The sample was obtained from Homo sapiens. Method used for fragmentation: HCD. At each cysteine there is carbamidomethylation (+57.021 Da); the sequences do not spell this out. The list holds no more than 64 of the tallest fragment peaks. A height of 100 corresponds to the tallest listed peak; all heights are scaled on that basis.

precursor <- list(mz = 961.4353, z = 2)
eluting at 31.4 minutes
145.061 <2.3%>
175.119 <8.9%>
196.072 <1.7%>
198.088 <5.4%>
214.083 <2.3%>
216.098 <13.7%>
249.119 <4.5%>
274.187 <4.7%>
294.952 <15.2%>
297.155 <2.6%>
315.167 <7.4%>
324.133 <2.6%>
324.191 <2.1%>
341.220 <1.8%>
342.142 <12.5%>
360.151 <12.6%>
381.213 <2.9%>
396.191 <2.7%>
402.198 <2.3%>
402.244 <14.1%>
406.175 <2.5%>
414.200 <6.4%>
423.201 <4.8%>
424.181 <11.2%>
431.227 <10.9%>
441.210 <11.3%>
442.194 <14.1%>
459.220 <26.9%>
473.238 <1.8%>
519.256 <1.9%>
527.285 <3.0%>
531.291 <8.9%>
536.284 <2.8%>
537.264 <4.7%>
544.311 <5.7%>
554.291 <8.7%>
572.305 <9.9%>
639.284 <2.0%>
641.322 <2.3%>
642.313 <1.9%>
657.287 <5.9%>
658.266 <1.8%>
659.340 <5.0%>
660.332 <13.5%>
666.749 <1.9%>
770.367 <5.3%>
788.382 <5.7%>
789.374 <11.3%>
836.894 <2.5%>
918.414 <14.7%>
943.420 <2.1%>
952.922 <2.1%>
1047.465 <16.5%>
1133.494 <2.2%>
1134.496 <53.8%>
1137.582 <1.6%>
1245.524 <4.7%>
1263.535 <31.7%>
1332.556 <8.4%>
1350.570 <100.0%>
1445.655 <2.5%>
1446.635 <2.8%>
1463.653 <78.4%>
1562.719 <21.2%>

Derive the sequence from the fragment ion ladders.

For precursor m/z 961.4353 and charge 2+: neutral mass 1920.856 Da.

Reading from the C-terminal end, the y series starts at water plus a proton (19.018):
y1 175.119: +156.101 = R
y2 274.187: +99.068 = V
y? 402.244: +128.057 = a gap consistent with Q, or A + G
y? 531.291: +129.047 = E
y? 660.332: +129.041 = E
y? 789.374: +129.042 = E
y? 918.414: +129.040 = E
y? 1047.465: +129.051 = E
y? 1134.496: +87.031 = S
y? 1263.535: +129.039 = E
y? 1350.570: +87.035 = S
y? 1463.653: +113.083 = L/I
y? 1562.719: +99.066 = V
MH+ - last y ion: 359.14 = an unresolved gap

With a proton (1.007) as the starting point, the b ladder from the N-terminus reads:
b2 145.061: +144.054 = a gap consistent with G + S
b4 360.151: +215.090 = a gap consistent with N + T, or Q + S
b5 459.220: +99.069 = V
b6 572.305: +113.085 = L/I
b7 659.340: +87.035 = S
b8 788.382: +129.042 = E
b? 1133.494: +345.112 = an unresolved gap

Putting the steps together: (144.054 Da)(215.090 Da)VLSESEEEEE(128.057 Da)VR. This is not a full sequence. Leu and Ile weigh the same, so both are written L.

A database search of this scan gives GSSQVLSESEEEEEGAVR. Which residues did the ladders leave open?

Gap 144.054 -> GS (144.053)
Gap 215.090 -> SQ (215.091)
Gap 128.057 -> GA (128.059)
The whole peptide comes to 1920.855 Da, against 1920.856 measured.

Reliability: very strong
Fragment matches: {"y12+": 1350.570, "y13+": 1463.653, "y10+": 1134.496, "y11+": 1263.535, "b5+": 459.220, "y14+": 1562.719, "y9+": 1047.465, "y8+": 918.414, "y4+": 402.244, "b5-NH3+": 442.194, "internal SQ": 216.098, "y6+": 660.332, "b4+": 360.151, "b4-H2O+": 342.142, "y7+": 789.374, "b5-H2O+": 441.210, "a5+": 431.227, "b6+": 572.305, "y5+": 531.291, "y1+": 175.119, "b6-H2O+": 554.291, "y12-H2O+": 1332.556, "internal SQV": 315.167, "b8+": 788.382, "a6+": 544.311, "internal SQ-H2O": 198.088, "b8-H2O+": 770.367, "b7+": 659.340, "b12-NH3+": 1245.524, "y2+": 274.187, "y13-NH3+": 1446.635, "internal SQV-H2O": 297.155, "y13-H2O+": 1445.655, "y15-H2O++": 836.894, "b2+": 145.061, "internal SSQV": 402.198, "b7-H2O+": 641.322, "b3-H2O+": 214.083, "b11+": 1133.494, "precursor-NH3++": 952.922, "b7-NH3+": 642.313, "internal QVL": 341.220}